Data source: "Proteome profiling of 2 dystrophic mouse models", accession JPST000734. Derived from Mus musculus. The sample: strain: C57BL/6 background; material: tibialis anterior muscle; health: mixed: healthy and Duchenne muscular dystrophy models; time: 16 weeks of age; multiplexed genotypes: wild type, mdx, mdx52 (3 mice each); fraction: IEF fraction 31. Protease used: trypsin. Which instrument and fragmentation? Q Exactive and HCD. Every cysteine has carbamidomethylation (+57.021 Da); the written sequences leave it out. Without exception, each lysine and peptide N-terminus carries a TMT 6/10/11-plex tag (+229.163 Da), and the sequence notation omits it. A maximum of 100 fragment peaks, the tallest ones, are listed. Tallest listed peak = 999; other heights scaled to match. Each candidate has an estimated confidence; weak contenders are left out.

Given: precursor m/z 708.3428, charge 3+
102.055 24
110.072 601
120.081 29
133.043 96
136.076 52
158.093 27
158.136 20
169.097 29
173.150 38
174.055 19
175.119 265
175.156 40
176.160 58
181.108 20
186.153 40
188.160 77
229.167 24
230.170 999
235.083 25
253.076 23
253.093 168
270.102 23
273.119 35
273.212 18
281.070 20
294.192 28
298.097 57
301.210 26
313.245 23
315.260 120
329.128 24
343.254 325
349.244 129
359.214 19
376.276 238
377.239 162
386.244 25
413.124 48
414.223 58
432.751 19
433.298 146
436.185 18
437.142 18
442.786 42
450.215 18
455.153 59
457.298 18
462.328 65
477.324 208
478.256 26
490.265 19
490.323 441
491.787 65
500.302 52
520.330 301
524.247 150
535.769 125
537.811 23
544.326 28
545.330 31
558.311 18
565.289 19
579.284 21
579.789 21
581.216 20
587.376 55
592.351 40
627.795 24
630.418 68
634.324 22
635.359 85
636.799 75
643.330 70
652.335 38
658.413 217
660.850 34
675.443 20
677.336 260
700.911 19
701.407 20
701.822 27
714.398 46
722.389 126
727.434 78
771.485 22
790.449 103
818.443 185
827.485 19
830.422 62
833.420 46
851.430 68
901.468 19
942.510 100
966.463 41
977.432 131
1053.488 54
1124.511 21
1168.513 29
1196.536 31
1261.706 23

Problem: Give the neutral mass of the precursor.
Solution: The neutral mass is 2122.007 Da, from (m/z − 1.00728) × 3.

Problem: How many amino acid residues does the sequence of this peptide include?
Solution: Residue count: 15.

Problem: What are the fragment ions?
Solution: 376.276: y1 +K, 433.298: y2 +G, 520.330: y3 +S, 635.359: y4 +D, 722.389: y5 +S, 851.430: y6 +E, 966.463: y7 +D, 1053.488: y8 +S, 1168.513: y9 +D, 343.254: b1 +L, 490.323: b2 +F, 587.376: b3 +P, 658.413: b4 +A, 818.443: b5 +C, 478.256: b6²⁺ +H, 535.769: b7²⁺ +D, 579.284: b8²⁺ +S, 636.799: b9²⁺ +D, 833.420: y6-H2O, 627.795: b9-H2O²⁺, 315.260: a1, 462.328: a2, 630.418: a4, 790.449: a5, 169.097: internal PA, 253.093: internal HD, 270.102: internal CH-CO, 298.097: internal CH, 329.128: internal PAC, 413.124: internal CHD, 455.153: internal HDSD, 581.216: internal PACHD, 102.055: imm(E), 110.072: imm(H), 120.081: imm(F), 133.043: imm(C(cam)), 230.170: cleaved tag, 579.789: b8²⁺ 13C

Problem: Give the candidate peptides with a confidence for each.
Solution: LFPACHDSDESDSGK
Reliability: firm, 99%

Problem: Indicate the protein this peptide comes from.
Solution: DNA (cytosine-5)-methyltransferase 3A (Dnmt3a, O88508), residues 379 to 393.

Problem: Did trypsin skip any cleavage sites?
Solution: Count: 0.

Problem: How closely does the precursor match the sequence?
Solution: Using the theoretical m/z of 708.3420, one obtains an error of +1.1 ppm.